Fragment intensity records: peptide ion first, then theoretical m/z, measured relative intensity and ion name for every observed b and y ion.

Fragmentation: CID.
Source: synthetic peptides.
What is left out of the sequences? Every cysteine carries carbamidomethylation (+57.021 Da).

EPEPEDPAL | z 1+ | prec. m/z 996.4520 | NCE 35
(300.19, 13%) y3
(356.15, 4%) b3
(415.22, 12%) y4
(453.20, 17%) b4
(582.24, 2%) b5
(641.31, 100%) y6
(697.27, 35%) b6
(770.36, 6%) y7
(794.32, 2%) b7
(865.36, 16%) b8

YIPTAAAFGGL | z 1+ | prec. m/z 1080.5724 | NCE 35
(464.25, 1%) y5
(535.29, 3%) y6
(546.29, 1%) b5
(606.32, 3%) y7
(617.33, 8%) b6
(688.37, 14%) b7
(804.43, 100%) y9
(835.43, 35%) b8
(892.46, 18%) b9
(949.48, 25%) b10

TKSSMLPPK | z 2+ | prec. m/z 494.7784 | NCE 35
(147.11, 7%) y1
(230.15, 21%) b2
(244.17, 14%) y2
(317.18, 7%) b3
(336.69, 7%) y6 2+
(341.22, 52%) y3
(373.20, 17%) b7 2+
(380.21, 7%) y7 2+
(404.21, 7%) b4
(421.73, 14%) b8 2+
(444.25, 34%) y8 2+
(454.30, 24%) y4
(535.25, 7%) b5
(585.34, 28%) y5
(648.34, 38%) b6
(672.37, 17%) y6
(745.39, 17%) b7
(759.41, 100%) y7
(842.44, 14%) b8

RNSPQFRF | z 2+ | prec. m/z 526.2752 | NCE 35
(166.09, 9%) y1
(271.15, 9%) b2
(358.18, 18%) b3
(443.74, 100%) b7 2+
(469.26, 14%) y3
(583.29, 45%) b5
(694.37, 23%) y5
(730.36, 27%) b6
(781.40, 18%) y6
(895.44, 27%) y7